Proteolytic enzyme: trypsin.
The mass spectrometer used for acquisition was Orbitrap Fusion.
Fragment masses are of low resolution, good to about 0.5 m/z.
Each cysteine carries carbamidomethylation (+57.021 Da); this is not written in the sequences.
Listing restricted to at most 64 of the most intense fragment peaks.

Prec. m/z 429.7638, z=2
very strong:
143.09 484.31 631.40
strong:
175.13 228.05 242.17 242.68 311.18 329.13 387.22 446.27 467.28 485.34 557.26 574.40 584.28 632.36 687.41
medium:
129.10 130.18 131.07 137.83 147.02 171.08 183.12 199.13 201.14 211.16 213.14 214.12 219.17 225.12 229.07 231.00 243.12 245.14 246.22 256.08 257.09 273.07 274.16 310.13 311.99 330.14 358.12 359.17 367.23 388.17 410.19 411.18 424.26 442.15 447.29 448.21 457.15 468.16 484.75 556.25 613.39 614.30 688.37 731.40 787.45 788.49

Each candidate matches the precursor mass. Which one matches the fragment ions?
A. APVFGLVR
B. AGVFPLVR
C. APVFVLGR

Candidate B.

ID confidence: 0.99
Peak identities: 175.13 = y1 +R, 274.16 = y2 +V, 387.22 = y3 +L, 484.31 = y4 +P, 242.68 = y4^2, 631.40 = y5 +F, 787.45 = y7 +GV, 129.10 = b2 +AG, 228.05 = b3 +V, 256.08 = y2-H2O, 467.28 = y4-NH3, 613.39 = y5-H2O, 388.17 = y3 M+1, 468.16 = y4-NH3 M+1